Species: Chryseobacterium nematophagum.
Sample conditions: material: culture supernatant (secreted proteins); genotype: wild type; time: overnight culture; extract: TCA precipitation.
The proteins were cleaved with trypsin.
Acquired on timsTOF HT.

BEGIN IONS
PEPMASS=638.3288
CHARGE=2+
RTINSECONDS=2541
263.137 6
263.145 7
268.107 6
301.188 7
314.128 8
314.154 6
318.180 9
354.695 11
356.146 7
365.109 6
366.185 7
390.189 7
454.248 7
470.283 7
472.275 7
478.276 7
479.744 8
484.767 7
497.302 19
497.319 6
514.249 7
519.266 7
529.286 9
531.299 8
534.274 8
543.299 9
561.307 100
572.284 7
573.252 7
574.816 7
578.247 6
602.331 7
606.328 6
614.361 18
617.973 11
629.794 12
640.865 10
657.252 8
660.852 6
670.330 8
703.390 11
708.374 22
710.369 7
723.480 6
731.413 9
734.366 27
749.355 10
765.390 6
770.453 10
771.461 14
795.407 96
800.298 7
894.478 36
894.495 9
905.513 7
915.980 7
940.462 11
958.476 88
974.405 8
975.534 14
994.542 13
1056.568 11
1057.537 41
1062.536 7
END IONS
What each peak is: {"561.307": "y5+", "708.374": "y6+ +F", "354.695": "y6++", "795.407": "y7+ +S", "958.476": "y8+ +Y", "479.744": "y8++", "1057.537": "y9+ +V", "318.180": "b3+ +FAV", "301.188": "y3-CH4SO+", "731.413": "y7-CH4SO+", "894.478": "y8-CH4SO+", "940.462": "y8-H2O+", "606.328": "precursor-CH4SO++", "263.137": "int(VY)"}
Possible sequences:
- FAVYSFPVM(+15.99)AK	0.99
Modified residues: oxidation on M9 | Elemental formula: C62H90N12O15S | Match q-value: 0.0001 | Order taken from the database: F1-A2, P7-K11